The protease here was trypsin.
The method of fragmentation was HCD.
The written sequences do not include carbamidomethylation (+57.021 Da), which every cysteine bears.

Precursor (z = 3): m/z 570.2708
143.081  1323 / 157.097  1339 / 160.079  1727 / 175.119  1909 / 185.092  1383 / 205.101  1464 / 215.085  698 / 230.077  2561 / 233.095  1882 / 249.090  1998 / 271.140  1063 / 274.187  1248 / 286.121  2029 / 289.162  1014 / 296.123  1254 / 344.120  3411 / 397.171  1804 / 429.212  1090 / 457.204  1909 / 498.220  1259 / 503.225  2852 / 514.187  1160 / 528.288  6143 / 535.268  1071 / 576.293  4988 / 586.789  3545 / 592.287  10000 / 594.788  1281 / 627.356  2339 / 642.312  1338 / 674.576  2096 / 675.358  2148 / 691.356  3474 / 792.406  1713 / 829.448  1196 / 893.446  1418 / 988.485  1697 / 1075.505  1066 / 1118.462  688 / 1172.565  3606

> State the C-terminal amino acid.
That is arginine (R).

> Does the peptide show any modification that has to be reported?
Yes. What should be reported: oxidation on M14.

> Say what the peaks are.
175.12 -> y1 | 274.19 -> y2 | 535.27 -> y4 | 592.29 -> y5 | 691.36 -> y6 | 792.41 -> y7 | 893.45 -> y8 | 233.10 -> b2 | 503.23 -> b5 | 528.29 -> y5-CH4SO | 627.36 -> y6-CH4SO | 829.45 -> y8-CH4SO | 594.79 -> y11-H2O 2+ | 215.09 -> b2-H2O | 286.12 -> b3-H2O | 205.10 -> a2 | 271.14 -> internal-AAQ

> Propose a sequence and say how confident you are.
{"MTAAQPSETTVGNM(ox)VR": "firm, 99%"}

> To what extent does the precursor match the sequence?
m/z (calc) = 570.2713; error = -0.8 ppm.

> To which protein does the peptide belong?
Translation initiation factor eIF2B subunit beta (EIF2B2, P49770), residues 68 to 83.